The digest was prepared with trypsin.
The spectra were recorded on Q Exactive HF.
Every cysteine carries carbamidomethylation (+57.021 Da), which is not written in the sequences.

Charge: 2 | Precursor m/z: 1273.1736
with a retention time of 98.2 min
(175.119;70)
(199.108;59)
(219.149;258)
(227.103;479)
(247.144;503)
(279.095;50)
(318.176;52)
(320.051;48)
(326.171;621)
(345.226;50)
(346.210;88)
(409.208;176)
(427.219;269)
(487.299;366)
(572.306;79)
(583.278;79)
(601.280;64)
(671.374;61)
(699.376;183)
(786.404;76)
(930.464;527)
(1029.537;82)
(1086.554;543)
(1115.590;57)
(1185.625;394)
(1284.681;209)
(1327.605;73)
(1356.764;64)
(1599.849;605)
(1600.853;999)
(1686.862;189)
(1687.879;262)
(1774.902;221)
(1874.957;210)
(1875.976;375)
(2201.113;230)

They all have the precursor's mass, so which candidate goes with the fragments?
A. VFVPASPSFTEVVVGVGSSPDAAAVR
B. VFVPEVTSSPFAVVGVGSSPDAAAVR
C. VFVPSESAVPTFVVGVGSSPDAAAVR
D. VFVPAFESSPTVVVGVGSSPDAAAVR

Final answer: B, VFVPEVTSSPFAVVGVGSSPDAAAVR.

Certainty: 99%
Annotation: {"y1": 175.119, "y3": 345.226, "y5": 487.299, "y7": 699.376, "y8": 786.404, "y10": 930.464, "y11": 1029.537, "y12": 1086.554, "y13": 1185.625, "y14": 1284.681, "y17": 1599.849, "y18": 1686.862, "y20": 1874.957, "b2": 247.144, "b3": 346.210, "b5": 572.306, "b6": 671.374, "b23": 2201.113, "a2": 219.149, "internal PE-28": 199.108, "internal PE": 227.103, "internal VPE": 326.171, "internal PEVT": 427.219, "internal PEVTSS": 601.280, "y17 13C": 1600.853, "y18 13C": 1687.879, "y20 13C": 1875.976}